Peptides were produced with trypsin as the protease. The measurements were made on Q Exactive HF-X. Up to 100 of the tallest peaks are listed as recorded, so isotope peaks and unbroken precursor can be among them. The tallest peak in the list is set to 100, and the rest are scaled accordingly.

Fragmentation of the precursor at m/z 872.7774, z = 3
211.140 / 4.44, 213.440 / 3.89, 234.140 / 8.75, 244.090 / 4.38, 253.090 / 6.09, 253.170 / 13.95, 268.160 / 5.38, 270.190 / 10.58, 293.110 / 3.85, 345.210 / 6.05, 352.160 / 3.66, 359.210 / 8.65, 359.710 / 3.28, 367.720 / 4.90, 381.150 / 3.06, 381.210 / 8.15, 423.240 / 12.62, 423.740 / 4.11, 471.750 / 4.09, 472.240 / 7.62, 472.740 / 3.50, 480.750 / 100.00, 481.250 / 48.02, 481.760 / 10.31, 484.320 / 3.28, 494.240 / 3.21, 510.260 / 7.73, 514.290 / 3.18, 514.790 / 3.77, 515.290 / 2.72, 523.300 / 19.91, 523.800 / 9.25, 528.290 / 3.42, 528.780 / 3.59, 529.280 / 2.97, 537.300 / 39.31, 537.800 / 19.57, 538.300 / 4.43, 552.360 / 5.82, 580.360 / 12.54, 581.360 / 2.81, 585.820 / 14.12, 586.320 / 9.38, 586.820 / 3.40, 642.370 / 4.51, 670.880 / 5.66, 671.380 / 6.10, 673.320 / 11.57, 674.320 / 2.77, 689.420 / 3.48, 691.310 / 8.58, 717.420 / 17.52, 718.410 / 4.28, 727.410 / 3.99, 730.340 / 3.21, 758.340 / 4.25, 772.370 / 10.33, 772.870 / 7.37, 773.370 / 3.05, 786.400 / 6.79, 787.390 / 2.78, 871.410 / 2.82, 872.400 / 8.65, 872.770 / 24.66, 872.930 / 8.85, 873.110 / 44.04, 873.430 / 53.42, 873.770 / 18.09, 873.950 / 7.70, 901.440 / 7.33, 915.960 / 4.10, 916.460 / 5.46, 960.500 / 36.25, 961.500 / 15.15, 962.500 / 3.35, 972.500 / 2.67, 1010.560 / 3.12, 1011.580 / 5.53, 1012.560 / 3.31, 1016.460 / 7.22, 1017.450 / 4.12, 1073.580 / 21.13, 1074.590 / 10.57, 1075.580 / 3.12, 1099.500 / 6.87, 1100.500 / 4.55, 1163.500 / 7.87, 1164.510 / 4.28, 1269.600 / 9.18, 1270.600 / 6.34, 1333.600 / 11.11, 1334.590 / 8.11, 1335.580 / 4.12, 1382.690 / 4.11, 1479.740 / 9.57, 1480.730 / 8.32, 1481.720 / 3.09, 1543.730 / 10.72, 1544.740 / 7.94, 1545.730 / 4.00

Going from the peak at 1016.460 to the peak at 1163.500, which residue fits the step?
They sit 147.040 apart, and that matches methionine (M) with oxidation (residue mass 147.035).

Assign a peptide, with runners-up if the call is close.
IRPGGVHQDLPLGLM[Oxidation]DDIYEFSK
Posterior probability: 0.99

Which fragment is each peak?
y(2) = 234.140, y(3) = 381.210, y(4) = 510.260, y(5) = 673.320, y(6) = 786.400, y(7) = 901.440, y(8) = 1016.460, y(9) = 1163.500, y(11) = 1333.600, y(13) = 1543.730, y(13)²⁺ = 772.370, b(2) = 270.190, b(6) = 580.360, b(7) = 717.420, b(7)²⁺ = 359.210, b(8)²⁺ = 423.240, b(9) = 960.500, b(9)²⁺ = 480.750, b(10) = 1073.580, b(10)²⁺ = 537.300, b(11)²⁺ = 585.820, b(12)²⁺ = 642.370, b(13)²⁺ = 670.880, b(14)²⁺ = 727.410, b(17)²⁺ = 915.960, b(18)²⁺ = 972.500, y(11)-CH4SO = 1269.600, y(13)-CH4SO = 1479.740, b(2)-NH3 = 253.170, b(9)-H2O²⁺ = 471.750, b(9)-NH3²⁺ = 472.240, b(10)-H2O²⁺ = 528.290, b(10)-NH3²⁺ = 528.780, b(14)-H2O²⁺ = 718.410, a(6) = 552.360, a(7) = 689.420, prec³⁺ = 872.770, internal QD = 244.090, internal YE = 293.110, internal HQD = 381.150, b(7)²⁺ M+1 = 359.710, b(8)²⁺ M+1 = 423.740, b(9)-NH3²⁺ M+1 = 472.740, b(9)²⁺ M+1 = 481.250, b(10)-NH3²⁺ M+1 = 529.280, b(10)²⁺ M+1 = 537.800, b(10)²⁺ M+2 = 538.300, b(6) M+1 = 581.360, b(11)²⁺ M+1 = 586.320, b(11)²⁺ M+2 = 586.820, b(13)²⁺ M+1 = 671.380, y(5) M+1 = 674.320, y(13)²⁺ M+1 = 772.870, y(13)²⁺ M+2 = 773.370, prec³⁺ M+1 = 873.110, b(17)²⁺ M+1 = 916.460, b(9) M+1 = 961.500, b(9) M+2 = 962.500, b(10) M+1 = 1074.590, y(9) M+1 = 1164.510, y(11)-CH4SO M+1 = 1270.600, y(13) M+1 = 1544.740, y(13) M+2 = 1545.730